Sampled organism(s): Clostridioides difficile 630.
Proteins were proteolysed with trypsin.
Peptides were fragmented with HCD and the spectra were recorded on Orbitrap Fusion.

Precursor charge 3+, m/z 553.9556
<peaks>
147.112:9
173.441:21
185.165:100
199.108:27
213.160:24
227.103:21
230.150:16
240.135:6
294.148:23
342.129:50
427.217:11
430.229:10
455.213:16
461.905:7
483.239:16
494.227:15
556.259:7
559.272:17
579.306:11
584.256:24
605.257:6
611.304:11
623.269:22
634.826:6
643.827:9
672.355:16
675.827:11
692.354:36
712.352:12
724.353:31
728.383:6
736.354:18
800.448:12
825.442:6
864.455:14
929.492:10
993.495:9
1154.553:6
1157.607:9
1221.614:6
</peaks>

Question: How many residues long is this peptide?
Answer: Length: 14 residues.

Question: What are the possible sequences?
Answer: LVPEDLEKIEAEM[Oxidation]K
Match confidence: confident
Also possible: -

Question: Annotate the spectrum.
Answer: a2 at 185.165; PED internal at 342.129; y12-CH4SO^2+ at 692.354; y12^2+ at 724.353; PE-CO internal at 199.108; b2 at 213.160; PEDLE internal at 584.256; y2 at 294.148; y5 at 623.269; PE internal at 227.103; y6 at 736.354; y5-CH4SO at 559.272; PEDL internal at 455.213; y2-CH4SO at 230.150; y12^3+ at 483.239; y6-CH4SO at 672.355; y4 at 494.227; y7 at 864.455; PEDLEK internal at 712.352; y7-CH4SO at 800.448; y10^2+ at 611.304; y10-CH4SO^2+ at 579.306; y11^2+ at 675.827; y8-CH4SO at 929.492; y4-CH4SO at 430.229; y1 at 147.112; y10-CH4SO at 1157.607; y8 at 993.495; y11-CH4SO^2+ at 643.827; y10 at 1221.614; y5-H2O at 605.257